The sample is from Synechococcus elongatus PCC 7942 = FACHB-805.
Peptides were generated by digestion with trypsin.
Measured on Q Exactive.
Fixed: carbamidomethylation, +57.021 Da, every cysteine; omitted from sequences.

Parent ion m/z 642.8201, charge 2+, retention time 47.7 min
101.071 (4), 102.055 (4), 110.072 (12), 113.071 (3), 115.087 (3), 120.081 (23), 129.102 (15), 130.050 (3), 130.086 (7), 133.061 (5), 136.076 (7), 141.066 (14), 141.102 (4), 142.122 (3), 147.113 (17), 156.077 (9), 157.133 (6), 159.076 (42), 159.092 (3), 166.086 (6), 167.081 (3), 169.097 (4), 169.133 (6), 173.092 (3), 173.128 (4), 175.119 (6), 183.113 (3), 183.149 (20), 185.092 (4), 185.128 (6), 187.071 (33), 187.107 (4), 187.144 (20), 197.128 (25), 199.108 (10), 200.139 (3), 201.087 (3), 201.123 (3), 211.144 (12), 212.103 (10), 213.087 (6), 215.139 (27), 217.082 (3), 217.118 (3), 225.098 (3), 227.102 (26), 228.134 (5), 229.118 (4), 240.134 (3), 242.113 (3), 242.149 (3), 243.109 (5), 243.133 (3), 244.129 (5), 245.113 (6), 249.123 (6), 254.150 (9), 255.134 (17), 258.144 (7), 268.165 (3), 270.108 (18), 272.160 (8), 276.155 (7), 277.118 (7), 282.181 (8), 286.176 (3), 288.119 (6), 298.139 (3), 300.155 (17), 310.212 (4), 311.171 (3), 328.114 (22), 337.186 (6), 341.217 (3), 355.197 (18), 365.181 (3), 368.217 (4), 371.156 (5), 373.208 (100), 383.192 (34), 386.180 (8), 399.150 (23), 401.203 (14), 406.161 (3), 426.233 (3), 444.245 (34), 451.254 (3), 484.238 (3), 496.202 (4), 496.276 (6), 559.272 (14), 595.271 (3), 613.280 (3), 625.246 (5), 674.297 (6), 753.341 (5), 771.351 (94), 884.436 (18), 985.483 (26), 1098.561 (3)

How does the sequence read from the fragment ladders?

The precursor, m/z 642.8201 with charge state 2+, has neutral mass 1283.626 Da.

Reading from the C-terminal end, the y series starts at water plus a proton (19.018):
y1 147.113: +128.095 = K
y2 276.155: +129.042 = E
y3 373.208: +97.053 = P
y4 444.245: +71.037 = A
y5 559.272: +115.027 = D
y6 674.297: +115.025 = D
y7 771.351: +97.054 = P
y8 884.436: +113.085 = L/I
y9 985.483: +101.047 = T
y10 1098.561: +113.078 = L/I
MH+ exceeds the last y ion by 186.07, corresponding to a gap (could be W, or A + D, or E + G, in either order)

Series: b; read from: N-terminus; start: a proton (1.007):
b ion 187.071: +186.064 = a gap (could be W, or A + D, or E + G, in either order)
b ion 300.155: +113.084 = L/I
b ion 401.203: +101.048 = T

Partial sequence: (186.064 Da)LTLPDDAPEK. Read L as L or I.

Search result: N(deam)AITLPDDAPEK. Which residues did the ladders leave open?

N(deam)A weighs 186.064, for the gap of 186.064.
The peptide's calculated mass is 1283.625 Da.

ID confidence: confident, 99%
Fragment assignments: 102.055 imm(E), 129.102 y1-H2O, 130.086 y1-NH3, 141.102 int AP-CO, 147.113 y1, 157.133 int AI-CO, 159.076 a2, 169.097 int AP, 183.149 int LP-CO, 185.092 int PD-CO, 185.128 int AI, 187.071 b2, 187.144 int IT-CO, 197.128 int IT-H2O, 199.108 int PE-CO, 211.144 int LP, 213.087 int PD, 215.139 int IT, 227.102 int PE, 258.144 y2-H2O, 268.165 int AIT-H2O, 272.160 a3, 276.155 y2, 286.176 int AIT, 298.139 int APE, 300.155 b3, 328.114 int PDD, 355.197 y3-H2O, 373.208 y3, 383.192 b4-H2O, 386.180 y7++, 399.150 int PDDA, 401.203 b4, 426.233 y4-H2O, 444.245 y4, 484.238 y9-H2O++, 496.202 int PDDAP, 496.276 b5-H2O, 559.272 y5, 625.246 int PDDAPE, 674.297 y6, 753.341 y7-H2O, 771.351 y7, 884.436 y8, 985.483 y9, 1098.561 y10